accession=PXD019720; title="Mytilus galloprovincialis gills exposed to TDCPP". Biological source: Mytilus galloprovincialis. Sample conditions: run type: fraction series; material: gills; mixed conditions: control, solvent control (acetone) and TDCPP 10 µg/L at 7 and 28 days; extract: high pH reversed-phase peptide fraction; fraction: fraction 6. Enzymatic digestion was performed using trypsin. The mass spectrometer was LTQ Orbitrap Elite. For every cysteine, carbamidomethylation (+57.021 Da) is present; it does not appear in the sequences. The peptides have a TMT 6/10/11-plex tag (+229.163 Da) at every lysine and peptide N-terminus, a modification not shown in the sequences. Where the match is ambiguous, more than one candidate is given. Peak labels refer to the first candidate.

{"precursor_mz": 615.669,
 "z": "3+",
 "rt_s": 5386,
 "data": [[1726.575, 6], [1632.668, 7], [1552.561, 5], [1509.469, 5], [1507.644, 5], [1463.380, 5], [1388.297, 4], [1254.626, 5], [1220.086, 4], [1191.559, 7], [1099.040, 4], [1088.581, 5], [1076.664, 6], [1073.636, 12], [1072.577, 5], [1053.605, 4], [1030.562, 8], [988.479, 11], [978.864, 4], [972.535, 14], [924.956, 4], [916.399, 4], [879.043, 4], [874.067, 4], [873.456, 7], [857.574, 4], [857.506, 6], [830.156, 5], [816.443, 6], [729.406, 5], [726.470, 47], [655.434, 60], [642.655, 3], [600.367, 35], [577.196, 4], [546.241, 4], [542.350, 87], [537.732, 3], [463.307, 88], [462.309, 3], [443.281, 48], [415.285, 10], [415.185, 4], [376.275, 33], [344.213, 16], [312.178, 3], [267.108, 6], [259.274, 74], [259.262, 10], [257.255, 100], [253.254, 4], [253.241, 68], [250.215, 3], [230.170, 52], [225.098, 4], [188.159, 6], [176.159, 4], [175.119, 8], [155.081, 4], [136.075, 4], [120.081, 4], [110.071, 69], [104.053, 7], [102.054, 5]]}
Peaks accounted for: Imm-E = 102.054, Imm-M = 104.053, Imm-H = 110.071, int. HS = 225.098, cleaved tag = 230.170, int. EH = 267.108, b1 = 344.213, y1 = 376.275, a2 = 415.285, b2 = 443.281, y2 = 463.307, b3 = 542.350, y3 = 600.367, b4 = 655.434, b5 = 726.470, y4 = 729.406, y5 = 816.443, b6 = 857.506, y6 = 873.456, b7 = 972.535, y7 = 988.479
Proposed sequence: NVVIAMDGSEHSK
Certainty: firm, 99%
PTMs: only the fixed ones
Elemental formula: C73[13C]8H135N19[15N]2O25S
Monoisotopic mass: 1843.9868 Da
Share of listed intensity explained: 58%
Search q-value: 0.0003
Neutral mass: 1843.985 Da
Order not fixed by the main ion series: none